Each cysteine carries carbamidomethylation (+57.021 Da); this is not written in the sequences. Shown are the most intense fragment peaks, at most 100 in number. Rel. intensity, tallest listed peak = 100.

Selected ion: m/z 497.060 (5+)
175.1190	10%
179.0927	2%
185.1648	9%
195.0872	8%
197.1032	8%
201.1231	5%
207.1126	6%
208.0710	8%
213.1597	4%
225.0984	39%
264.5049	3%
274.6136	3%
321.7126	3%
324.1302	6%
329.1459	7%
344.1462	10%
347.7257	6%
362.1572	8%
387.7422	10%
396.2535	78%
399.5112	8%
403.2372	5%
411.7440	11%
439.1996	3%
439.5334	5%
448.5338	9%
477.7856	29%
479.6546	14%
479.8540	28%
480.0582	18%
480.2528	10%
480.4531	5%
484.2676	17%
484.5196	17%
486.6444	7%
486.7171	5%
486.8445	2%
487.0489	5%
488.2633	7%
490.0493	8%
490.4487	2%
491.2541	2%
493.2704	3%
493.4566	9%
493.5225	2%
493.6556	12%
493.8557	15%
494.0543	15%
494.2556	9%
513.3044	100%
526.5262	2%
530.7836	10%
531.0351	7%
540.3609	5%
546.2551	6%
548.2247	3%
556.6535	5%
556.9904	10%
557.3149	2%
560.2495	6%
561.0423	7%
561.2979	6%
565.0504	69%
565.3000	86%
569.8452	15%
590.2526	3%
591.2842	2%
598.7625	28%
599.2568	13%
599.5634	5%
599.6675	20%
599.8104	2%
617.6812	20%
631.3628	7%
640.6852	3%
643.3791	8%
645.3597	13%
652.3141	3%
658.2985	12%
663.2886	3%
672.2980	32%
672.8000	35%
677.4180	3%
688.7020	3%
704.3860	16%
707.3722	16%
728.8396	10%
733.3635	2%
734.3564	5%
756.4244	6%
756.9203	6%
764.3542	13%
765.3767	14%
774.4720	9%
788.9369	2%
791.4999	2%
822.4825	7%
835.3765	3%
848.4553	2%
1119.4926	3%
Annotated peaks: {"175.1190": "y1", "195.0872": "int HG", "197.1032": "a2", "225.0984": "b2", "264.5049": "y6(3+)", "274.6136": "b5(2+)", "324.1302": "int HGE", "344.1462": "b3-H2O", "347.7257": "y5(2+)", "362.1572": "b3", "387.7422": "y6-NH3(2+)", "396.2535": "y6(2+)", "399.5112": "b10(3+)", "448.5338": "b11(3+)", "477.7856": "y7(2+)", "479.6546": "y19(5+)", "479.8540": "y19(5+) 13C", "480.0582": "y19(5+) 13C2", "493.4566": "parent-H2O(5+)", "493.6556": "parent-NH3(5+)", "493.8557": "parent-NH3(5+) 13C", "494.0543": "parent-NH3(5+) 13C2", "494.2556": "parent-NH3(5+) 13C3", "513.3044": "y8(2+)", "540.3609": "y4-NH3", "548.2247": "b5", "556.6535": "y13(3+)", "569.8452": "y9(2+)", "590.2526": "b10-NH3(2+)", "598.7625": "b10(2+)", "599.6675": "y14(3+)", "643.3791": "y10(2+)", "645.3597": "y15(3+)", "663.2886": "b11-H2O(2+)", "672.2980": "b11(2+)", "672.8000": "b11(2+) 13C", "677.4180": "y5-NH3", "707.3722": "y17(3+)", "728.8396": "b12(2+)", "756.4244": "y12(2+)", "756.9203": "y12(2+) 13C", "764.3542": "b13(2+)", "774.4720": "y6-NH3", "791.4999": "y6"}
Peptide candidates:
1) SHHGEHERPEFIAYPHLRIR | secure, 99%
Chemical formula: C111H165N37O29 | Monoisotopic mass: 2480.2574 Da | Bonds covered: 14 of 19 | Source protein: Cytochrome c oxidase subunit 6A1, mitochondrial (COX6A1, P12074) | Residues: 61-80 | Organism: Homo sapiens | Residues the ladder does not order: G4-E5, P9-E10, H16-I19

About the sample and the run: Species of origin: Homo sapiens. Peptides were generated by digestion with trypsin. Fragmentation mode: HCD.